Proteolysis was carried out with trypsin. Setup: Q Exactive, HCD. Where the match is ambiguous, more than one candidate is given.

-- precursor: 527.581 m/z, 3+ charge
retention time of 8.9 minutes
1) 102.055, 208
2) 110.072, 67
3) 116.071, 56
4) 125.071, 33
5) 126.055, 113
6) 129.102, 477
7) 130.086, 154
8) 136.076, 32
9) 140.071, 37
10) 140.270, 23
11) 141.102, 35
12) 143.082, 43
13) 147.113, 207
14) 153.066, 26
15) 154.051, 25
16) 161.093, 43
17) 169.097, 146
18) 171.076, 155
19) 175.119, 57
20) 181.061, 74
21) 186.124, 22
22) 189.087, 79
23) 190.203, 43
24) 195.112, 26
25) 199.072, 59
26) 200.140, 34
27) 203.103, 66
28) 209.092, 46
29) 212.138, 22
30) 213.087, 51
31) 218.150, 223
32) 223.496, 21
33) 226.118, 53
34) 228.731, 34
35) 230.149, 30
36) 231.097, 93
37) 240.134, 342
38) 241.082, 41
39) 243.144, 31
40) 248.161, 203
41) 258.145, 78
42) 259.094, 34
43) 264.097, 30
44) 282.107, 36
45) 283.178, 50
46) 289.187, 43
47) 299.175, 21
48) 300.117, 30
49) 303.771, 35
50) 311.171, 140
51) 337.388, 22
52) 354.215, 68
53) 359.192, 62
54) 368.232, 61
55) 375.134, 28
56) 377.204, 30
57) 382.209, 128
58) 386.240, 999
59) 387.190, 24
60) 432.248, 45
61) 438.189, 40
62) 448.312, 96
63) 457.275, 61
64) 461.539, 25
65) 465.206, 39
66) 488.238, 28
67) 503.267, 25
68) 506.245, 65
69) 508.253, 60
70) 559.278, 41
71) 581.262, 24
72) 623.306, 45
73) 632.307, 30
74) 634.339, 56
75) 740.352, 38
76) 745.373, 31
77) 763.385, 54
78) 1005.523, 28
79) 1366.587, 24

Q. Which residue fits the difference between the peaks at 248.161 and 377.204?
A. The residue mass of glutamate (E) is 129.043, which matches the gap of 129.043.

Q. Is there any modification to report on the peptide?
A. Negative.

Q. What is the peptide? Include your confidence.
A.
#1 ESTEENKEKEETK, 0.99

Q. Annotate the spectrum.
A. a1 (102.055) | y2-NH3++ (116.071) | y1-H2O (129.102) | y1-NH3 (130.086) | y1 (147.113) | a2 (189.087) | b2-H2O (199.072) | y2-H2O (230.149) | y2 (248.161) | b3-H2O (300.117) | y3-H2O (359.192) | KEK-H2O internal (368.232) | y3 (377.204) | KEK internal (386.240) | EKE internal (387.190) | y4-H2O (488.238) | y8++ (503.267) | y4 (506.245) | y9-NH3++ (559.278) | y10-H2O++ (623.306) | y10++ (632.307) | y5 (634.339) | y6-H2O (745.373) | y6 (763.385) | y8 (1005.523)

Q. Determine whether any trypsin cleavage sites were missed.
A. Yes: after K7 and K9 (2 in all).

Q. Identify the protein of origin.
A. Failed axon connections (fax, Q95RI5), residues 406 to 418 (not unique: other genes encoding it, 1).

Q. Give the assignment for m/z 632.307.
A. Assignment for m/z 632.307: y10++, i.e. the last 10 residues (EENKEKEETK), charge 2+.

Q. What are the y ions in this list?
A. y1, y2, y3, y4, y5, y6, y8 and y10.